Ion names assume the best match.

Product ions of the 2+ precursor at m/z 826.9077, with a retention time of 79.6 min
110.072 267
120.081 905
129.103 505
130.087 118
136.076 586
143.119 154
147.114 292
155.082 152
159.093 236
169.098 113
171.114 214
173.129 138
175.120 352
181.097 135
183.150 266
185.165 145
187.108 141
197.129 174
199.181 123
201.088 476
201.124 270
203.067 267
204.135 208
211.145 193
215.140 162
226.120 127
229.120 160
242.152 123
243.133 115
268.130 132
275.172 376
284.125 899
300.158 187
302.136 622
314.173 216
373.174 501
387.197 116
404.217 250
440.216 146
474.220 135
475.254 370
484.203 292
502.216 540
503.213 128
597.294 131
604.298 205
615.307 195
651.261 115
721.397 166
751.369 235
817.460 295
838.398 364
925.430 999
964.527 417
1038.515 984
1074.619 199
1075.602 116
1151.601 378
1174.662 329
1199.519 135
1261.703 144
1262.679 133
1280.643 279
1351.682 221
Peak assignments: y1 +K at 147.114; y2 +G at 204.135; y3 +A at 275.172; y4 +E at 404.217; y5 +A at 475.254; y6 +E at 604.298; y7 +F at 751.369; y8 +S at 838.398; y9 +S at 925.430; y10 +I at 1038.515; y11 +I at 1151.601; y12 +E at 1280.643; y13 +A at 1351.682; b2 +DS at 203.067; b3 +V at 302.136; b4 +A at 373.174; b5 +E at 502.216; b6 +I at 615.307; y1-H2O at 129.103; y1-NH3 at 130.087; y2-NH3 at 187.108; b3-H2O at 284.125; b5-H2O at 484.203; b6-H2O at 597.294; a5 at 474.220; VA-CO internal at 143.119; VA internal at 171.114; IS-CO internal at 173.129; AE internal at 201.088; IS internal at 201.124; EI-CO internal at 215.140; EI internal at 243.133; VAE internal at 300.158; AEI internal at 314.173; Imm-F at 120.081
Match: DSVAEIISSFEAEAGK
Estimated probability: 99%
Lower-ranked matches: n/a
Monoisotopic mass: 1651.7941 Da
Mass error: +4.1 ppm
Precursor neutral mass: 1651.801 Da
Stretches of unproven order: D1-S2

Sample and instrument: The peptides come from proteins digested with trypsin. The technique used to fragment the peptides was HCD.